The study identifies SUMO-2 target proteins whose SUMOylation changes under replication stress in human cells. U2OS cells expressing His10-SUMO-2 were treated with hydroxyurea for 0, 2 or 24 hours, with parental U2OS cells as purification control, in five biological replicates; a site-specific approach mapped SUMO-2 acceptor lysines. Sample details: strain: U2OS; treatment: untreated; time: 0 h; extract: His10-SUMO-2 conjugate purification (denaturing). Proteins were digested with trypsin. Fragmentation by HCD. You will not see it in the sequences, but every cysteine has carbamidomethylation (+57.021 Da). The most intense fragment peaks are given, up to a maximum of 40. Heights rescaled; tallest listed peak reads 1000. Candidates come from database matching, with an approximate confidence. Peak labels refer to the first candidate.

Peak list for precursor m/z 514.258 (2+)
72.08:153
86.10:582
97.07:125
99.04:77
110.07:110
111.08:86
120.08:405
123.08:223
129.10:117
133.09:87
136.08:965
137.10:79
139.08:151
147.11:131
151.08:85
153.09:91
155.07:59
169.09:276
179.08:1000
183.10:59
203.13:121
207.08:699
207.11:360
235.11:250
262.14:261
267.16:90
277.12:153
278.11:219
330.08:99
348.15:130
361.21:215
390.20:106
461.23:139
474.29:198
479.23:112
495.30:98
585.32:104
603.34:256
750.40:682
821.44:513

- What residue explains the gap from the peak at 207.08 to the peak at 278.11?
  The distance between the peaks is 71.03, which fits the residue mass of alanine (A), 71.04.

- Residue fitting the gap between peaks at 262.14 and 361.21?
  Here the gap is 99.07, a match for valine (V) with its residue mass of 99.07.

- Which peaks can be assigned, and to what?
  179.08 is a1 | 136.08 is imm Y | 207.08 is b1 | 750.40 is y6 | 86.10 is imm L/I | 821.44 is y7 | 120.08 is imm F | 262.14 is y2 | 603.34 is y5 | 278.11 is b2 | 361.21 is y3 | 474.29 is y4 | 277.12 is FE internal | 72.08 is imm V | 147.11 is y1 | 348.15 is AFE internal | 129.10 is y1-H2O | 390.20 is FEL internal | 585.32 is y5-H2O

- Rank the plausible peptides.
  [+43.0058]-YAFELVDK
How sure: 0.99